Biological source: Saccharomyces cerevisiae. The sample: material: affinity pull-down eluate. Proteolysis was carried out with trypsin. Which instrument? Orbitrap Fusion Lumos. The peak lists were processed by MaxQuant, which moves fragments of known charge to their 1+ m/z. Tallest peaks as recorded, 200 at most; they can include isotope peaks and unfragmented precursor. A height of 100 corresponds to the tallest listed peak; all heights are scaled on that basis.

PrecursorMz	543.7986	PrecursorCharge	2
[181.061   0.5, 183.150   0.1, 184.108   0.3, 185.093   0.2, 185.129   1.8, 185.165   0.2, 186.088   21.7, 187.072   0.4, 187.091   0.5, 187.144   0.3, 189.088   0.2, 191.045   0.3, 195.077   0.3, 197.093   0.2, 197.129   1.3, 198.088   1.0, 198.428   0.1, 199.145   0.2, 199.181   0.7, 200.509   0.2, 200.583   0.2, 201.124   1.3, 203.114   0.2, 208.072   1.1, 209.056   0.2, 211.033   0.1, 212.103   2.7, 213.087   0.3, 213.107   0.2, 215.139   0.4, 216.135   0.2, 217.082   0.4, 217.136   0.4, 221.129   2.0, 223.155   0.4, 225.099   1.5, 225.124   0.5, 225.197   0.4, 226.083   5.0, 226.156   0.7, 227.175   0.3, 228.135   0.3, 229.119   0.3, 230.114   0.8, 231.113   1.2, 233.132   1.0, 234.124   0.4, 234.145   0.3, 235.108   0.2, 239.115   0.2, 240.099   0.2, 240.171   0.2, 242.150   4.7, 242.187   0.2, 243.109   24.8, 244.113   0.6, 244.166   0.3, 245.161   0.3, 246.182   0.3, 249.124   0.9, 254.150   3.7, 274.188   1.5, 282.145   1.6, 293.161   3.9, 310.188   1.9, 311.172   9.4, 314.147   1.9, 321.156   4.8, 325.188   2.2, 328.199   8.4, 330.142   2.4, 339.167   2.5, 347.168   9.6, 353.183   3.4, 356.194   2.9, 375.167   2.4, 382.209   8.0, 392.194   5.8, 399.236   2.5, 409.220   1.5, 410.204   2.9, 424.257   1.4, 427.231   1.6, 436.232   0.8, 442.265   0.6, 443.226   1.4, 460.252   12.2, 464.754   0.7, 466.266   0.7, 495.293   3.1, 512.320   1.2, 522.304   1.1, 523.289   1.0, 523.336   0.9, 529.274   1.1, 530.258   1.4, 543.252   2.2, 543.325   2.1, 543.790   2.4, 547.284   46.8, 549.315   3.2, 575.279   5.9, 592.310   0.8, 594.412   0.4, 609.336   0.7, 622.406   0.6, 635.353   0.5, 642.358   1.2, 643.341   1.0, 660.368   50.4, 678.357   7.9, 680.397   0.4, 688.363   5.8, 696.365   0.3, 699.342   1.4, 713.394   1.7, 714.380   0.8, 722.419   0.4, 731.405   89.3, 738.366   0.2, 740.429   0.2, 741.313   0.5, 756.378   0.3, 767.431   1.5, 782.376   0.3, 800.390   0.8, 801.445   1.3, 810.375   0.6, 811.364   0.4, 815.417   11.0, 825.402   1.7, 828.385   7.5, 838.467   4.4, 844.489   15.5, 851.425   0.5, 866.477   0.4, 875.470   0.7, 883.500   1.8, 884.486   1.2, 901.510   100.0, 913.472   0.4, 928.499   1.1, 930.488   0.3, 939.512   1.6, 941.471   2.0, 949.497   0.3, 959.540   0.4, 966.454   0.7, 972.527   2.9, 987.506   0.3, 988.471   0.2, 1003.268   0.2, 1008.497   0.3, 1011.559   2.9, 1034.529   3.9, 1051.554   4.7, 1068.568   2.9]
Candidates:
1. GQGLALSLGDR	99%
Formula: C45H79N15O16 | Theoretical neutral mass: 1085.5829 Da | Error: -0.3 ppm | Intensity explained: 71% | Bonds covered: 7 of 10 | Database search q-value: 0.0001 | Taxon: Saccharomyces cerevisiae | Measured neutral mass: 1085.583 Da | Residues whose order the peaks leave open: G1-Q2, G9-R11
Peak labels: 347.168 y3, 460.252 y4, 547.284 y5, 660.368 y6, 731.405 y7, 844.489 y8, 901.510 y9, 186.088 b2, 243.109 b3, 356.194 b4, 427.231 b5, 740.429 b8, 330.142 y3-NH3, 443.226 y4-NH3, 529.274 y5-H2O, 530.258 y5-NH3, 642.358 y6-H2O, 643.341 y6-NH3, 713.394 y7-H2O, 714.380 y7-NH3, 883.500 y9-H2O, 884.486 y9-NH3, 1011.559 y10-H2O, 225.099 b3-H2O, 226.083 b3-NH3, 339.167 b4-NH3, 409.220 b5-H2O, 410.204 b5-NH3, 522.304 b6-H2O, 523.289 b6-NH3, 609.336 b7-H2O, 722.419 b8-H2O, 328.199 a4, 399.236 a5, 185.129 LA internal, 201.124 LS internal, 242.150 GLA internal, 187.091 b2 isotope, 244.113 b3 isotope